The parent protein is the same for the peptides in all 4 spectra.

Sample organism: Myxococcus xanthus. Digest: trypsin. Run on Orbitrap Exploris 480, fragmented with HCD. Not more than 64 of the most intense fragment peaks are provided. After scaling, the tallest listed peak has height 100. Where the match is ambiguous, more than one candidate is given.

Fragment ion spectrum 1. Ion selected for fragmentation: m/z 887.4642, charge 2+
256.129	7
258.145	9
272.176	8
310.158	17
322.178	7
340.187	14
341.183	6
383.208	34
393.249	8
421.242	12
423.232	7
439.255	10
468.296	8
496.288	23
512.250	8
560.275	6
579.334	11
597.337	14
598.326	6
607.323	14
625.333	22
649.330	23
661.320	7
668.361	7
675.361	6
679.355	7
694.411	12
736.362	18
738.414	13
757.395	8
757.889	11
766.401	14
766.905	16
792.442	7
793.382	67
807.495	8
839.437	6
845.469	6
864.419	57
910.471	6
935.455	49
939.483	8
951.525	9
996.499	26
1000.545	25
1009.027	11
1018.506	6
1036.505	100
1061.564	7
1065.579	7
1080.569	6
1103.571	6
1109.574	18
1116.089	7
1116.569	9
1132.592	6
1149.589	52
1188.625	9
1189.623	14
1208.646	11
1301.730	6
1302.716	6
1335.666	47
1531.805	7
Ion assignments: 423.232 y_3 +TFR, 649.330 y_5 +PE, 736.362 y_6 +S, 793.382 y_7 +G, 864.419 y_8 +A, 935.455 y_9 +A, 1036.505 y_10 +T, 1149.589 y_11 +L, 1335.666 y_12 +W, 766.401 y_14^2+ +PV, 340.187 b_3 +ELP, 439.255 b_4 +V, 625.333 b_5 +W, 738.414 b_6 +L, 757.395 y_14-18^2+, 757.889 y_14-17^2+, 322.178 b_3-18, 421.242 b_4-18, 607.323 b_5-18, 597.337 a_5, 383.208 int PVW, 496.288 int LPVW, 766.905 y_14^2+ iso1
Interpretation: ELPVWLTAAGSPETFR
Reliability: 0.99
Probable co-eluting peptide: SLGTAAC[Carbamidomethyl]PPYHLAIVIGGTSAEYALK, 3+, precursor 887.46. Ions: 258.145 b_3, 939.483 y_9, 996.499 y_10, 1208.646 y_12

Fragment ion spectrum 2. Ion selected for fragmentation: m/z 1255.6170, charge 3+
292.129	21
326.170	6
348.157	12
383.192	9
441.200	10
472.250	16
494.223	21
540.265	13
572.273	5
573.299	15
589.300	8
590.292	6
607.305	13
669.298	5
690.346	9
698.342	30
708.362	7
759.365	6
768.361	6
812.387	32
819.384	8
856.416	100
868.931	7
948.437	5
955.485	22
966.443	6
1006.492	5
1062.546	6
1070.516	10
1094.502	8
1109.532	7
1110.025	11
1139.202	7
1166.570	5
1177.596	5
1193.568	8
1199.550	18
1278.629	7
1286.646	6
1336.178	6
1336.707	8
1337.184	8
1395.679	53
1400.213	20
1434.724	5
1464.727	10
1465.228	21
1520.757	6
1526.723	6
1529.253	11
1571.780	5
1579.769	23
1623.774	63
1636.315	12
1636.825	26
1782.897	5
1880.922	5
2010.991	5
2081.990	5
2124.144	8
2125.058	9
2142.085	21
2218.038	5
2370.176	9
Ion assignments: 472.250 y_4, 573.299 y_5 +T, 759.365 y_7 +GE, 856.416 y_8 +P, 955.485 y_9 +V, 1070.516 y_10 +D, 1199.550 y_11 +E, 1395.679 y_13 +PV, 698.342 y_13^2+, 1526.723 y_14 +M, 1623.774 y_15 +P, 812.387 y_15^2+, 868.931 y_16^2+ +L, 1880.922 y_18 +GS, 2218.038 y_21 +HAE, 1109.532 y_21^2+, 1286.646 y_24^2+ +QLI, 1336.178 y_25^2+ +V, 1400.213 y_27^2+ +GA, 1464.727 y_28^2+ +E, 1529.253 y_29^2+ +E, 1579.769 y_30^2+ +T, 1636.315 y_31^2+ +L, 494.223 b_4, 607.305 b_5 +L, 708.362 b_6 +T, 966.443 b_8 +EE, 1094.502 b_10 +GA, 1193.568 b_11 +V, 1434.724 b_13 +QL, 2142.085 b_20, 2370.176 b_22 +PM, 1520.757 y_29-17^2+, 348.157 b_3-18, 589.300 b_5-18, 590.292 b_5-17, 690.346 b_6-18, 819.384 b_7-18, 948.437 b_8-18, 2010.991 b_19-18, 1006.492 b_19-17^2+, 2125.058 b_20-17, 1062.546 b_20-18^2+, 292.129 int YQ, 326.170 int PVE, 383.192 int VPGE, 441.200 int PVED, 540.265 int PVEDV, 1110.025 y_21^2+ iso1, 1465.228 y_28^2+ iso1, 1636.825 y_31^2+ iso1
Interpretation: TTYQLTEEGAVQLIHAEGSLPMPVEDVPGETPEAR
Reliability: 0.99

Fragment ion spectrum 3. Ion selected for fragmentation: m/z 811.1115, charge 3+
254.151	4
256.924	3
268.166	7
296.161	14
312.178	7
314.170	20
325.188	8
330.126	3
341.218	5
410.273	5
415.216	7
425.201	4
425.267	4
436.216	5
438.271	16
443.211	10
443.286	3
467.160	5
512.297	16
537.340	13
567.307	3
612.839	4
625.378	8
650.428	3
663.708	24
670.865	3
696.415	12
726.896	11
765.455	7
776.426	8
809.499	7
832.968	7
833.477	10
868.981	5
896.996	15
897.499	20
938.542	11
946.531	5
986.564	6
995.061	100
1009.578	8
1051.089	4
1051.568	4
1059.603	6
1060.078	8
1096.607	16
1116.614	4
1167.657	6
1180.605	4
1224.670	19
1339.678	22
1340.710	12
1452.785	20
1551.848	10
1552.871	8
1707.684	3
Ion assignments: 312.178 y_2 +HR, 425.267 y_3 +L, 512.297 y_4 +S, 625.378 y_5 +L, 696.415 y_6 +A, 809.499 y_7 +L, 938.542 y_8 +E, 1009.578 y_9 +A, 1096.607 y_10 +S, 1167.657 y_11 +A, 1224.670 y_12 +G, 612.839 y_12^2+, 1339.678 y_13 +D, 1452.785 y_14 +L, 726.896 y_14^2+, 1551.848 y_15 +V, 776.426 y_15^2+, 832.968 y_16^2+ +L, 896.996 y_18^2+ +GA, 946.531 y_19^2+ +V, 995.061 y_20^2+ +P, 314.170 b_3 +EAL, 443.211 b_4 +E, 296.161 b_3-18, 425.201 b_4-18, 415.216 a_4, 254.151 int PVG, 325.188 int PVGA, 341.218 int VGAL, 438.271 int PVGAL, 537.340 int PVGALV, 833.477 y_16^2+ iso1, 897.499 y_18^2+ iso1
Interpretation: EALEPVGALVLDGASAELALSLHR
Reliability: 0.99

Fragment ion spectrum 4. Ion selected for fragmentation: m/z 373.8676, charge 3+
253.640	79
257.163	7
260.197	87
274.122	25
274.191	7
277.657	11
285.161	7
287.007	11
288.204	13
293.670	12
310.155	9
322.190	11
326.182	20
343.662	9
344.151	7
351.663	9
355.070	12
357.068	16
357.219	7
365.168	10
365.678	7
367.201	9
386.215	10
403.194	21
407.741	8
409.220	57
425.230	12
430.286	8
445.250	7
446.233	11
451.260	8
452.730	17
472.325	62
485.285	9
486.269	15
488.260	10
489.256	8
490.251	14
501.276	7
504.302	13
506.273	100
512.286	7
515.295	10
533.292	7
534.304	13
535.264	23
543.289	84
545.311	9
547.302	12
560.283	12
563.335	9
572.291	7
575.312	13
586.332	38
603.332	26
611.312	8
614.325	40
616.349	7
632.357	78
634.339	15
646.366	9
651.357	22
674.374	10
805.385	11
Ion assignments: 322.190 y_2 +FR, 409.220 y_3 +S, 506.273 y_4 +P, 253.640 y_4^2+, 634.339 y_6 +GA, 357.219 b_3 +SRL, 486.269 b_4 +E, 543.289 b_5 +G, 614.325 b_6 +A, 488.260 y_4-18, 560.283 y_5-17, 515.295 a_5, 586.332 a_6
Interpretation: SRLEGAPSFR
Reliability: 0.99

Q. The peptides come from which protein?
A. Non-ribosomal peptide synthetase/polyketide synthase (MXAN_3779, Q1D5W2).